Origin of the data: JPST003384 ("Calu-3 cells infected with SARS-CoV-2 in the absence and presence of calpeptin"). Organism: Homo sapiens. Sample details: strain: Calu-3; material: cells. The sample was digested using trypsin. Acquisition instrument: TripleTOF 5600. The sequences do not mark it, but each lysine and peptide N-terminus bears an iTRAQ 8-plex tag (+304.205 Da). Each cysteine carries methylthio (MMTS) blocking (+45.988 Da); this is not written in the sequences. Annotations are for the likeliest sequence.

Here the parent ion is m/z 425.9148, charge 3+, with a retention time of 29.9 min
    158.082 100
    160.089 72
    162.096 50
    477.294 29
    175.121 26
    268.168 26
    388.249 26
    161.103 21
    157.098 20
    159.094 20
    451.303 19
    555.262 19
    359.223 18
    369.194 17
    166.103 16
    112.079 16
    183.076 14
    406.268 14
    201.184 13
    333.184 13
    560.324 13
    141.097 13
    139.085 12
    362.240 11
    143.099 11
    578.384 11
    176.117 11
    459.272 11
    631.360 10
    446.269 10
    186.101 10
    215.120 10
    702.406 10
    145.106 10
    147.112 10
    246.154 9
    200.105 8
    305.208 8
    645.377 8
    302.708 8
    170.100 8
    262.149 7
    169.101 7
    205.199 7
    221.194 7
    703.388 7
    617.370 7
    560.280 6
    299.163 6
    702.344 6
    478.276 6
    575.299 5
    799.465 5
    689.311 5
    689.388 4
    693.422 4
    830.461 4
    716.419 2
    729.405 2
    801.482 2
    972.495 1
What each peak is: y1 (175.121), y2 (262.149), whole tag (305.208), y3 (333.184), b1 (406.268), y4 (446.269), b2 (477.294), y5 (560.324), y6 (631.360), b4 (645.377), b5 (716.419), b6 (830.461)
Rank 1: TAPAANLASR, probability 0.99
Calculated mass: 1274.7250 Da
Matched intensity: 17%
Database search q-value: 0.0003
Protein match: Serine/arginine repetitive matrix protein 2 (SRRM2, Q9UQ35)
Protein positions: 2222-2231
Organism: Homo sapiens
Order not shown by the fragments: P3-A4